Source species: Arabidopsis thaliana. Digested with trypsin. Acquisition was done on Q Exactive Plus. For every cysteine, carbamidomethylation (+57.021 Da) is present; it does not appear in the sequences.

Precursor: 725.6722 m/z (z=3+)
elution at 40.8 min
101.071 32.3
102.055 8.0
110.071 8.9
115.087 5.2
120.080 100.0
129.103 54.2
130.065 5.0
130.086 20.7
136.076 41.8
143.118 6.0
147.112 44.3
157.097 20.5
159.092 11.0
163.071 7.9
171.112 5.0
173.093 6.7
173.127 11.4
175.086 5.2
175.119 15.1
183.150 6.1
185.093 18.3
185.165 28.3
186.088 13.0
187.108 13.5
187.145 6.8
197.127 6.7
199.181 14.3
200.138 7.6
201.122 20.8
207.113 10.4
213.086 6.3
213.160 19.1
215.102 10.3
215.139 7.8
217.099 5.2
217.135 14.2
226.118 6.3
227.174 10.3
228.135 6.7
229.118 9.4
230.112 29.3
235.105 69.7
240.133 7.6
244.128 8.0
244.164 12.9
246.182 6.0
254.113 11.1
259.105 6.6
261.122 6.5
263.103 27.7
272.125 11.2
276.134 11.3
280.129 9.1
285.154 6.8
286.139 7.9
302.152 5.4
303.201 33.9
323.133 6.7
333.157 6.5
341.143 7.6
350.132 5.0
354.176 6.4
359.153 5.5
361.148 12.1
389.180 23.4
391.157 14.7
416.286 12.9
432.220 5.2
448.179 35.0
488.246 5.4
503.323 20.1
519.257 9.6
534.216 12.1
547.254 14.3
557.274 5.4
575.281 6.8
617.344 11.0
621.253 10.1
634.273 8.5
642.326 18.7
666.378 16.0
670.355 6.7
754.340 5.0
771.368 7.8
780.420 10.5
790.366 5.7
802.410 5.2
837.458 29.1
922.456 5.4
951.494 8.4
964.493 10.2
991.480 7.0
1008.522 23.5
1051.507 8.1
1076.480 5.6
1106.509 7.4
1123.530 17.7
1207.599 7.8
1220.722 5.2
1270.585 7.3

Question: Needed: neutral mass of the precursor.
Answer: Result 2173.995 Da; calc: (m/z − 1.00728) × 3.

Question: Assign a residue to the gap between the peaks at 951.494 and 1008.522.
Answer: The spacing comes out at 57.028. That corresponds to glycine (G), residue mass 57.021.

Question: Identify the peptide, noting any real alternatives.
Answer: DFQGVSPSSFDGNGNYSIGVK (99%)

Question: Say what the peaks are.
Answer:
120.080,immonium F
235.105,a2
129.103,y1-18
147.112,y1
136.076,immonium Y
448.179,b4
303.201,y3
101.071,immonium Q
837.458,y8
263.103,b2
1008.522,y10
201.122,internal SI
130.086,y1-17
157.097,internal GV
503.323,y5
185.093,internal SP
1123.530,y11
666.378,y6
391.157,b3
547.254,b5
187.108,internal VS
186.088,internal QG
416.286,y4
534.216,internal PSSFD
173.127,internal SI-28
276.134,internal FQ
272.125,internal SPS
254.113,internal SPS-18
780.420,y7
519.257,a5
634.273,b6
951.494,y9
244.128,internal GVS
771.368,y15^2+
1106.509,y11-17
1270.585,y12
991.480,y10-17
285.154,internal QGV
333.157,internal FQG
226.118,internal GVS-18
143.118,internal IG-28
246.182,y2
359.153,internal SPSS
432.220,internal FQGV
171.112,internal IG
350.132,internal SFD
Probable second peptide in the scan: MIGVEAAGFGLDSGK [z=2] - b3 302.152, y10 922.456, y11 1051.507, y13 1207.599